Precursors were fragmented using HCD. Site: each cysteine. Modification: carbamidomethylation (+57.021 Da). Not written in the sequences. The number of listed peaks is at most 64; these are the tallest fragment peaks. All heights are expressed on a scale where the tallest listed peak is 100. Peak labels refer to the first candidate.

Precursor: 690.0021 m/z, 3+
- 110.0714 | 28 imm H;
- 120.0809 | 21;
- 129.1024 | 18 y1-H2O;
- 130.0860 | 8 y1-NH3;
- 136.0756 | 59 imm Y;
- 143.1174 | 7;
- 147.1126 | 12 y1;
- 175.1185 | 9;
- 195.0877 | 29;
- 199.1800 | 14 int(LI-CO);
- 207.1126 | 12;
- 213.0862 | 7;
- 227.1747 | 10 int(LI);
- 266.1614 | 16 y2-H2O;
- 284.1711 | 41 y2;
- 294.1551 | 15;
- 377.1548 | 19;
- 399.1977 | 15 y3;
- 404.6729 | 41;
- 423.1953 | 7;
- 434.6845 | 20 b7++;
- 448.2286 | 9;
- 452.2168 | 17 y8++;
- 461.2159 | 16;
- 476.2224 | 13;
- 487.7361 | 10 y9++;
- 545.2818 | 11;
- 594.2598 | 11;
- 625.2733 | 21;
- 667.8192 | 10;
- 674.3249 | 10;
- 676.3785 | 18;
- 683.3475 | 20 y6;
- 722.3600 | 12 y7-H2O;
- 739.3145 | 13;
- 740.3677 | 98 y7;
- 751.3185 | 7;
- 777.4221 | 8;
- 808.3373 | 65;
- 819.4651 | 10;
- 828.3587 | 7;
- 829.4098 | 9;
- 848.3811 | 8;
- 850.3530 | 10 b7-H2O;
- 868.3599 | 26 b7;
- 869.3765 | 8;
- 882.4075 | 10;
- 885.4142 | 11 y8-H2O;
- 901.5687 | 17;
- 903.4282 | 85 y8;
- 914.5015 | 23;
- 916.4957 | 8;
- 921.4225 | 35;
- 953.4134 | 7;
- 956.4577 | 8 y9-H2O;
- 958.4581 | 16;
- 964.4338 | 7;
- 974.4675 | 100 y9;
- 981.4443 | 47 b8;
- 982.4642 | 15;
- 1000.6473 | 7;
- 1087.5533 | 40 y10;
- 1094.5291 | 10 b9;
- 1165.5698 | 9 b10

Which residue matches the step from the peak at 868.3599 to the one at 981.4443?
A residue mass of 113.0841, that of leucine or isoleucine (L/I), matches the observed gap of 113.0844.

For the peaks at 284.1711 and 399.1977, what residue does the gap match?
The difference is 115.0266, which corresponds to aspartate (D), residue mass 115.0269.

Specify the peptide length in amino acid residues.
Peptide length = 18 residues.

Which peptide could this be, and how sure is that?
(ac)-HVECVNSLIAYGGNIDHK
Confidence: very high

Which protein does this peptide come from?
Ankyrin repeat and SOCS box protein 9 (ASB9, Q96DX5), residues 146 to 163.

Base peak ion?
The signal at m/z 974.4675 corresponds to y9, namely the last 9 residues (AYGGNIDHK), charge 1+.

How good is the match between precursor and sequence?
Theory gives m/z 690.0021; the error is then 0.0 ppm.

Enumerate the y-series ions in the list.
y1, y2, y3, y6, y7, y8, y9 and y10.